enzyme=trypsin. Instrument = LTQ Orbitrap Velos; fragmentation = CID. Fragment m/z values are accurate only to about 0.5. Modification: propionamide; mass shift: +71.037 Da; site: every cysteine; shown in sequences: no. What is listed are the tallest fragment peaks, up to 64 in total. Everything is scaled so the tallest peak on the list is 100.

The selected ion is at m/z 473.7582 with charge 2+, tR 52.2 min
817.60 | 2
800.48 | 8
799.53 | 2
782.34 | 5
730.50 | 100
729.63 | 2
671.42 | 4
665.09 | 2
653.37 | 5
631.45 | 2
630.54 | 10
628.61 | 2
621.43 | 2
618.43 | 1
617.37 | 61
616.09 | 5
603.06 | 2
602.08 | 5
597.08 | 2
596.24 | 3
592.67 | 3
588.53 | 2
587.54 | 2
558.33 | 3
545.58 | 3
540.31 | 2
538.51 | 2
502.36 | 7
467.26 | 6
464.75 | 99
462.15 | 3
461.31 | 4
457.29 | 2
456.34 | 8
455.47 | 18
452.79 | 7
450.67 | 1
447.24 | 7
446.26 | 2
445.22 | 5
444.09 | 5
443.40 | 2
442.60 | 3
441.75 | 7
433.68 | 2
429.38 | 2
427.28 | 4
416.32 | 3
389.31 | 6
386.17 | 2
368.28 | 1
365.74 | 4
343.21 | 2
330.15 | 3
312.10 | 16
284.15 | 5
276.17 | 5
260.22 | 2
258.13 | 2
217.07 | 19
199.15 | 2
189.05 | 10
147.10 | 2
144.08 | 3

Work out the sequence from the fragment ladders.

The precursor is at m/z 473.7582, its charge is 2+, and its neutral mass is 945.502 Da.

y-ion series, C-terminus onward, starting at 19.018 (water plus a proton):
y2 276.17: +257.15 = a gap, perhaps A + W, or E + K/Q, or R + T
y3 389.31: +113.14 = L/I
y4 502.36: +113.05 = L/I
y5 617.37: +115.01 = D
y6 730.50: +113.13 = L/I
Taking the last y ion from MH+ leaves 216.01 = a gap, perhaps D + T, or E + S

Series: b; read from: N-terminus; start: a proton (1.007):
b2 217.07: +216.06 = a gap, perhaps D + T, or E + S
b3 330.15: +113.08 = L/I
b4 445.22: +115.07 = D
b5 558.33: +113.11 = L/I
b6 671.42: +113.09 = L/I
b7 800.48: +129.06 = E
Between the last b ion and the whole peptide (MH+ - H2O): 128.02 = K/Q

Sequence with mass gaps: [gap 216.06]LDLLE(K/Q). L = Leu or Ile.

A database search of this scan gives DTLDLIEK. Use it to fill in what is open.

- DT: calculated 216.075, observed 216.06
Total: 945.502 Da calculated, 945.502 Da from the precursor.

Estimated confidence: secure, 99%
Fragment ions:
ion	m/z
y(2)	276.17
y(3)	389.31
y(4)	502.36
y(5)	617.37
y(6)	730.50
y(6)++	365.74
y(7)++	416.32
b(2)	217.07
b(3)	330.15
b(4)	445.22
b(5)	558.33
b(6)	671.42
b(7)	800.48
b(3)-H2O	312.10
b(4)-H2O	427.28
b(5)-H2O	540.31
b(6)-H2O	653.37
b(7)-H2O	782.34
a(2)	189.05
parent-H2O++	464.75
y(5) M+1	618.43